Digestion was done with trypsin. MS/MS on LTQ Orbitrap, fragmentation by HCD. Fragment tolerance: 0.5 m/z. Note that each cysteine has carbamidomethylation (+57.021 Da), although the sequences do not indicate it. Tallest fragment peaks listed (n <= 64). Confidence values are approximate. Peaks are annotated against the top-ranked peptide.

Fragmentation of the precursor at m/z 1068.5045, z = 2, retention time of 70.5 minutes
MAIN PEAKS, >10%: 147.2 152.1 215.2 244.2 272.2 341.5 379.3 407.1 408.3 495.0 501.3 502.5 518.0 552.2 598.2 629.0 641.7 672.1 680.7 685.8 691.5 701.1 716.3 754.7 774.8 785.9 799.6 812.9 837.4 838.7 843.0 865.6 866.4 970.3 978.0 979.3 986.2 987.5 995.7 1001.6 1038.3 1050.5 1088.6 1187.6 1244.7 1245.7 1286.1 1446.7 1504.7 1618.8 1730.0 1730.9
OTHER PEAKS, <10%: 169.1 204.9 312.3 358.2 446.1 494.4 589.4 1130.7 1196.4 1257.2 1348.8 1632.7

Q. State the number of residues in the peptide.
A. Number of residues: 20.

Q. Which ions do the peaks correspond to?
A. 147.2 y1+ | 244.2 y2+ | 358.2 y3+ | 379.3 a4+ | 407.1 b4+ | 408.3 b4+ M+1 | 501.3 y4-NH3+ | 518.0 y4+ | 589.4 y5+ | 865.6 y16++ | 1088.6 b11+ | 1130.7 y10-NH3+ | 1187.6 b12+ | 1244.7 y11+ | 1245.7 y11+ M+1 | 1446.7 b14+ | 1618.8 b16+ | 1632.7 y15+ | 1730.0 y16+ | 1730.9 y16+ M+1

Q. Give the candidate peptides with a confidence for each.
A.
1) [Gln->pyro-Glu]-QSAHPPAGYPVVCVTACNPK 0.99